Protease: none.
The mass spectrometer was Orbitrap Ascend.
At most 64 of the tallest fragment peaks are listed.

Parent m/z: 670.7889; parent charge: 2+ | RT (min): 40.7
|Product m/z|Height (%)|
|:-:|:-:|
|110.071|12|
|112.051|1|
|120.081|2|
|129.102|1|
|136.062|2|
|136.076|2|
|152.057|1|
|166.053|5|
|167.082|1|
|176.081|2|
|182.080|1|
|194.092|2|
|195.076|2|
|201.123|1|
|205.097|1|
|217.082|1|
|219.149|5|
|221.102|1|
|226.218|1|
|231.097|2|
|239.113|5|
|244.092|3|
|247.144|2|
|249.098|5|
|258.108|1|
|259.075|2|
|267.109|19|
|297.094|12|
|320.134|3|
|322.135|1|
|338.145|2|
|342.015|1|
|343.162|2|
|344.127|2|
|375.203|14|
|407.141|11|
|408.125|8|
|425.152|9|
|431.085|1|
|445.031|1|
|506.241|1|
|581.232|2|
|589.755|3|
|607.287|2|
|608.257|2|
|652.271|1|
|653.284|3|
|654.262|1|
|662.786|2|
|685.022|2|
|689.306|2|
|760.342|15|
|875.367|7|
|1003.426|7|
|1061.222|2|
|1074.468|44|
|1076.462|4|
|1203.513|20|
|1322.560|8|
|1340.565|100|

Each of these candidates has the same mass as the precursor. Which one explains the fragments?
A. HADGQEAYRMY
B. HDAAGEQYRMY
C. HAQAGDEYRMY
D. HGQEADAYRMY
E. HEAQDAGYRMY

E, namely HEAQDAGYRMY. Matched ions (b and y): 2 for A, 4 for B, 2 for C, 2 for D and 11 for E.

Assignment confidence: 0.99
Fragment assignments: imm H 110.071; imm Y 136.076; y1 182.080; a2 239.113; int DAG 244.092; b2-H2O 249.098; b2 267.109; b3-H2O 320.134; b3 338.145; b5 581.232; b6 652.271; y5 689.306; y6 760.342; y7 875.367; y8 1003.426; y9 1074.468; y10 1203.513; precursor 1340.565